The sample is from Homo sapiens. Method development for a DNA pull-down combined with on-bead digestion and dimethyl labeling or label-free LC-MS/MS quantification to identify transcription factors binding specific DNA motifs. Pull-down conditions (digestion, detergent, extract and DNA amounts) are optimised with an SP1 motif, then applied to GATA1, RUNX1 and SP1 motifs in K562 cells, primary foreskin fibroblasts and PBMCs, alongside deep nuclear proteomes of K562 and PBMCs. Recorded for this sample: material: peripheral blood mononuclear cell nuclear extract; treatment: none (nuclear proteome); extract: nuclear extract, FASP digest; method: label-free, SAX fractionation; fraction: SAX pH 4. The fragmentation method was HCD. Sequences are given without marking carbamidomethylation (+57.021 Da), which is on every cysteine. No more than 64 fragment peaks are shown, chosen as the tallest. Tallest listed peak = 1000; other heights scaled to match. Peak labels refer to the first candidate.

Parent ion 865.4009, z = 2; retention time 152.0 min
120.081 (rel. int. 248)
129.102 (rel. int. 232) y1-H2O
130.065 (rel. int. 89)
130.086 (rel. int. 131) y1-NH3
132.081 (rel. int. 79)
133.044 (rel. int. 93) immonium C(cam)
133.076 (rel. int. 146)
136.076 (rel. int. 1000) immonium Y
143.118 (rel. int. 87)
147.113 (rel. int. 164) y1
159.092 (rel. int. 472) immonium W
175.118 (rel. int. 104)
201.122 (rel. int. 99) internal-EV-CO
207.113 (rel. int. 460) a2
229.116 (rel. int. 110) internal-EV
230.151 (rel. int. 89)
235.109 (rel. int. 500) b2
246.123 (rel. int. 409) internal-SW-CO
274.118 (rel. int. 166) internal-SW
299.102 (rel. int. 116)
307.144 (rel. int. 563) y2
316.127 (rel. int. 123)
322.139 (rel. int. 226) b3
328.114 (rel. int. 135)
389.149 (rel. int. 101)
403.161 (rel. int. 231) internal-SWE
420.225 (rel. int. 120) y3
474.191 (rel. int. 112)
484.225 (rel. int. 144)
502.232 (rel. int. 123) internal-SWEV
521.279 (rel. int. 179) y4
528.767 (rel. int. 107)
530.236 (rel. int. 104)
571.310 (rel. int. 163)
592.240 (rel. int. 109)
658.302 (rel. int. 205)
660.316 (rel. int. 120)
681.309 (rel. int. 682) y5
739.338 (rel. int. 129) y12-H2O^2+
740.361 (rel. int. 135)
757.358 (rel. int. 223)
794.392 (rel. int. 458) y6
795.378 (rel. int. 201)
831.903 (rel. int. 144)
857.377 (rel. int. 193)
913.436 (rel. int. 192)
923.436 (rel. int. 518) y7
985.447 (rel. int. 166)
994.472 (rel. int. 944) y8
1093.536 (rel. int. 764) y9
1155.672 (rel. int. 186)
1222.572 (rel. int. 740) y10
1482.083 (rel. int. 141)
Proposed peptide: YASWEVAEICTLCK, 99%
PTMs: only the fixed ones; Calculated mass: 1728.7851 Da; Intensity explained: 71%; Bond coverage: 12 of 13; Source protein: Aflatoxin B1 aldehyde reductase member 2 (AKR7A2, O43488); Protein's organism: Homo sapiens; Precursor neutral mass: 1728.787 Da; Stretches of unproven order: Y1-A2